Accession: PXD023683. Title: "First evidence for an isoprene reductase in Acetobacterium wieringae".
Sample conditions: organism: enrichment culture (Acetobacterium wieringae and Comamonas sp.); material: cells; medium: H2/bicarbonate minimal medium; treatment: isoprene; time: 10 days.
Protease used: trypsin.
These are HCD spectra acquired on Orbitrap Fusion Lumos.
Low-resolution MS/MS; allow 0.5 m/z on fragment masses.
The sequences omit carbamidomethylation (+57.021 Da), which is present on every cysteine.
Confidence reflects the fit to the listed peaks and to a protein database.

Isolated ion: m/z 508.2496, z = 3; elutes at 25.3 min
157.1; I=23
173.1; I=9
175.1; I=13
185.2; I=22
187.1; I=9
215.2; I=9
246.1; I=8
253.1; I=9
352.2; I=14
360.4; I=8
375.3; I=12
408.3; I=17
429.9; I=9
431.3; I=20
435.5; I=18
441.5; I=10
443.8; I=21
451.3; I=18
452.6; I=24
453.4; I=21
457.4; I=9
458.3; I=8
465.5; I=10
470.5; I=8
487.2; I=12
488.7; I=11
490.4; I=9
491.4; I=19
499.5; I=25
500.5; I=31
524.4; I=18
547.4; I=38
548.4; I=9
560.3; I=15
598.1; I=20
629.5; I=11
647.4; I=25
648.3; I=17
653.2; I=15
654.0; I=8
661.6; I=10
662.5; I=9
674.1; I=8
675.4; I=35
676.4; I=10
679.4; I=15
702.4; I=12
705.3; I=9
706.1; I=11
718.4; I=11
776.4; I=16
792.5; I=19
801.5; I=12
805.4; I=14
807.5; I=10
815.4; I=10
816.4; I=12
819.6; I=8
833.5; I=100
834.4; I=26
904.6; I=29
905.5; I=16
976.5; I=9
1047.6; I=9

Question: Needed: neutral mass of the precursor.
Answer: 1521.727 Da, calculated as (m/z − 1.00728) × 3.

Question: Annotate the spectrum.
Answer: 175.1 y1 +R, 661.6 y5, 792.5 y6 +M, 1047.6 y9 +AAI, 524.4 y9^2, 598.1 y10^2 +M(ox), 173.1 a2, 488.7 y8^2 or b9^2, 547.4 y4 or b5, 976.5 y8 or b9

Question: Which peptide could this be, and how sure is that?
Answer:
#1 LSQM(ox)AAIMNEKDR [0.99]

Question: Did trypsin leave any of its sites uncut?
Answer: No cut occurred after K11, so the count is 1.